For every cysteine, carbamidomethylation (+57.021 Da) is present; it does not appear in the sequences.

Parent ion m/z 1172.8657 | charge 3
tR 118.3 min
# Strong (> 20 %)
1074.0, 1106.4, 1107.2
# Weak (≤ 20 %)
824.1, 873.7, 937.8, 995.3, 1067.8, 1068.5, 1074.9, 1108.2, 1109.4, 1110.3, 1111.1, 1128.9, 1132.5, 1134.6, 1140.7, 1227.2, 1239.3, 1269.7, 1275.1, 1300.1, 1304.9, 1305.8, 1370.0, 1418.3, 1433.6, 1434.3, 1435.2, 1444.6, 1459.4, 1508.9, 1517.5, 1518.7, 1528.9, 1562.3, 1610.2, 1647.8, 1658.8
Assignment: SLPGES[+79.9663]EEMMEEVDQVTLYSYKVQSTITSR [75%]; else S[+79.9663]LPGESEEMMEEVDQVTLYSYKVQSTITSR [10%]
Same sequence; the site is what is uncertain.
From protein: Inter-alpha-trypsin inhibitor heavy chain H2 (ITIH2, P19823)
Position in protein: 55-84
Organism: Homo sapiens
Observed mass: 3515.575 Da
Labelled peaks (first sequence): 995.3: y17++ | 1074.0: y27+++ | 1106.4: y28+++ | 1109.4: y19++ | 1239.3: y21++ | 1517.5: y25++ | 1658.8: y28++

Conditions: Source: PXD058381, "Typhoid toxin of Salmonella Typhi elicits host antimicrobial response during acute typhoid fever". The sample is from Homo sapiens. Plasma immunodepleted of 14 abundant proteins (MARS-14), acetone precipitated, S-Trap trypsin digestion; nanoLC (125 min gradient, C18) on Orbitrap Elite, label-free quantification with MaxQuant. Conditions of this sample: material: blood plasma, immunodepleted of 14 abundant proteins. The digest was prepared with trypsin. How were the spectra acquired? On LTQ Orbitrap Elite, using CID. Fragment masses are of low resolution, good to about 0.5 m/z.